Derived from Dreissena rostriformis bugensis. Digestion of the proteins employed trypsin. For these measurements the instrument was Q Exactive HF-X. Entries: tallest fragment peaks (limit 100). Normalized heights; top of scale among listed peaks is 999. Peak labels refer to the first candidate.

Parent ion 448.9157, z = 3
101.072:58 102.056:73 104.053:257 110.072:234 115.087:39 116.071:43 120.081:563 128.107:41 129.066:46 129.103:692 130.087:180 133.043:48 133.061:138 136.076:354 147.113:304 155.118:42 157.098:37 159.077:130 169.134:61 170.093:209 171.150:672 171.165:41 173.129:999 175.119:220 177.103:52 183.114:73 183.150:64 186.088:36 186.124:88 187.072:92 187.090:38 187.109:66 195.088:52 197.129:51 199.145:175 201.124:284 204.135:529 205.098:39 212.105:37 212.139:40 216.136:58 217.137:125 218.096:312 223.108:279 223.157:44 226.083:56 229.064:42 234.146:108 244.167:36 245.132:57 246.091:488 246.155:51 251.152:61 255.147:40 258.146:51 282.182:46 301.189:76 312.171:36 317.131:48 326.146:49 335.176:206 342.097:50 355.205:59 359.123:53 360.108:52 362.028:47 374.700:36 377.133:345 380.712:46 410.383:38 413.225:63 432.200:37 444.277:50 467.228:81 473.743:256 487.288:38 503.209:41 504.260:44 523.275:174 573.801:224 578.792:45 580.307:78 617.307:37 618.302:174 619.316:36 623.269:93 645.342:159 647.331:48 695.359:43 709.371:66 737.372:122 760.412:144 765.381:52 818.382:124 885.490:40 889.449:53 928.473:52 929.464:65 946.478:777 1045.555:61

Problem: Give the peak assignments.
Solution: 147.113 -> y1 | 234.146 -> y2 | 444.277 -> y4 | 760.412 -> y6 | 380.712 -> y6 2+ | 889.449 -> y7 | 946.478 -> y8 | 473.743 -> y8 2+ | 1045.555 -> y9 | 523.275 -> y9 2+ | 573.801 -> y10 2+ | 199.145 -> b2 | 129.103 -> y1-H2O | 130.087 -> y1-NH3 | 216.136 -> y2-H2O | 928.473 -> y8-H2O | 929.464 -> y8-NH3 | 282.182 -> b3-H2O | 171.150 -> a2 | 258.146 -> internal TVG | 102.056 -> E immonium | 133.043 -> C(cam) immonium

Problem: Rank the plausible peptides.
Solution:
1. VVTVGEC(cam)RPLSK 0.99